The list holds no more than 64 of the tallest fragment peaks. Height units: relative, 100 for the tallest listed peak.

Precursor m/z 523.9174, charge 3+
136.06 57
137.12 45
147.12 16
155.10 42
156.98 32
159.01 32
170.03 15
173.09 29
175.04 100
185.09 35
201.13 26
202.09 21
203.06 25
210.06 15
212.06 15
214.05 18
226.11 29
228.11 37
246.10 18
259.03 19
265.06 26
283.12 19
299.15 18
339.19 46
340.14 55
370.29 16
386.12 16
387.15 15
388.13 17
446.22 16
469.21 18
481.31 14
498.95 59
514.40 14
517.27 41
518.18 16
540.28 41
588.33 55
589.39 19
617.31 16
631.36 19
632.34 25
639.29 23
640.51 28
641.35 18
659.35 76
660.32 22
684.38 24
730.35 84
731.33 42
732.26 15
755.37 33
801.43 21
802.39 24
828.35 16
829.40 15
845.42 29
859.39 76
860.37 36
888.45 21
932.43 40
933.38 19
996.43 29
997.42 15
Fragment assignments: 155.10: y1 +K[Label:13C(6)15N(2)]; 226.11: y2 +A; 283.12: y3 +G; 340.14: y4 +G; 469.21: y5 +E; 540.28: y6 +A; 639.29: y7 +V; 802.39: y8 +Y; 859.39: y9 +G; 996.43: y10 +H; 498.95: y10 2+; 684.38: y14 2+; 203.06: b2 +DS; 175.04: a2; 136.06: imm(Y); 860.37: y9 isotope; 997.42: y10 isotope
Candidate: DSSGNLHGYVAEGGAK[Label:13C(6)15N(2)] - almost certain
PTMs: a heavy SILAC label on K16 | Chemical formula: C59[13C]6H100N18[15N]2O25 | Calculated mass: 1568.7310 Da | Mass error: -0.4 ppm | Matched intensity: 35% | Cleavages seen: 11 of 15 | From protein: Aldehyde dehydrogenase family 16 member A1 (ALDH16A1, Q8IZ83) | Protein positions: 549-564 | Taxon: Homo sapiens | Observed mass: 1568.730 Da

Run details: The sample was sourced from Homo sapiens. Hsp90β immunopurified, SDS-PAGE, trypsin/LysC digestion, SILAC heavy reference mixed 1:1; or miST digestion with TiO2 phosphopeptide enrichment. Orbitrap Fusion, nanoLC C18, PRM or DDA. The instrument was Orbitrap Fusion. Fragment masses are of low resolution, good to about 0.5 m/z.